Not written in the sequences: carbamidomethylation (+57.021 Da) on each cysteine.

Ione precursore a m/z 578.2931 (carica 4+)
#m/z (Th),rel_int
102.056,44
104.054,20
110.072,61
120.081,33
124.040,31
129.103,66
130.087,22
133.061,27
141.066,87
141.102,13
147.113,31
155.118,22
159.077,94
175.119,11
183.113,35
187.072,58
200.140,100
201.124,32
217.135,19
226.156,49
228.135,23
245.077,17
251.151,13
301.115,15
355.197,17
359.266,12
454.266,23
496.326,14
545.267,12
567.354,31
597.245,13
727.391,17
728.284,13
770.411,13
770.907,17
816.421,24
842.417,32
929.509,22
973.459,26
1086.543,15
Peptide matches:
  GENIEDIPKEVLMDCAHLVK - almost certain, 99%
PTMs: only the fixed ones
Elemental formula: C99H164N26O33S2
Calculated monoisotopic mass: 2309.1396 Da
Precursor error: +1.6 ppm
Bond coverage: 11 of 19
Residues whose order the peaks leave open: G1-E2, I4-I7, P8-V11, L18-V19
Assignments: 102.056 = imm E, 104.054 = imm M, 110.072 = imm H, 129.103 = y1-H2O+, 130.087 = y1-NH3+, 147.113 = y1+, 159.077 = a2+, 187.072 = b2+, 301.115 = b3+, 355.197 = int(PKE), 359.266 = y3+, 454.266 = int(DIPK), 496.326 = y4+, 567.354 = y5+, 727.391 = y6+, 770.411 = y13++, 770.907 = y13++ 13C, 842.417 = y7+, 973.459 = y8+, 1086.543 = y9+

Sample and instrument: In terms of species, the sample is from Homo sapiens. Sample details: strain: HCT116; material: cultured cells; extract: cytoplasmic fraction; treatment: untreated; method: shotgun LC-MS/MS, Q Exactive. Enzyme used for proteolysis: trypsin. For these spectra the fragmentation method was HCD.